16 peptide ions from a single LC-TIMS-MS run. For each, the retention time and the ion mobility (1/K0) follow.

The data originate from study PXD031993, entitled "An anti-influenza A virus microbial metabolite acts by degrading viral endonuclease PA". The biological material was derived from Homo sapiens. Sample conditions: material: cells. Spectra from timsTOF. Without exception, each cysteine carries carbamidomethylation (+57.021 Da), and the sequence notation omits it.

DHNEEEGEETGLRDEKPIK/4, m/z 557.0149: 13.2 min, 1/K0 0.838
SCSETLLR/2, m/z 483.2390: 20.2 min, 1/K0 0.847
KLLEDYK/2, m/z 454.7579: 15.3 min, 1/K0 0.835
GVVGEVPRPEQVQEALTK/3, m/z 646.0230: 47.9 min, 1/K0 0.859
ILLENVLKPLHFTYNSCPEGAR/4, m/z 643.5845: 70.7 min, 1/K0 0.897
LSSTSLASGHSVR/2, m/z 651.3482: 13.8 min, 1/K0 1.014
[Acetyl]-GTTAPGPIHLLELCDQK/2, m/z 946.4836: 70.4 min, 1/K0 1.150
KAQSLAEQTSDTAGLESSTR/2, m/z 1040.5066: 21.9 min, 1/K0 1.187
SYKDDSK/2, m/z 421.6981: 2.0 min, 1/K0 0.801
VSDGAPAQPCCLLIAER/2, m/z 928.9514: 51.7 min, 1/K0 1.124
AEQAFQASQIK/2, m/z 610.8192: 22.9 min, 1/K0 0.923
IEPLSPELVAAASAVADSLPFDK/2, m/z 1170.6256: 89.8 min, 1/K0 1.315
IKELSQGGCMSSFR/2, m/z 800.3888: 27.3 min, 1/K0 1.064
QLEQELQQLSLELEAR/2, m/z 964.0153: 82.2 min, 1/K0 1.164
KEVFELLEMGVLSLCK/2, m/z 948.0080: 85.0 min, 1/K0 1.153
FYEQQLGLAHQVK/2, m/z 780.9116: 34.6 min, 1/K0 1.079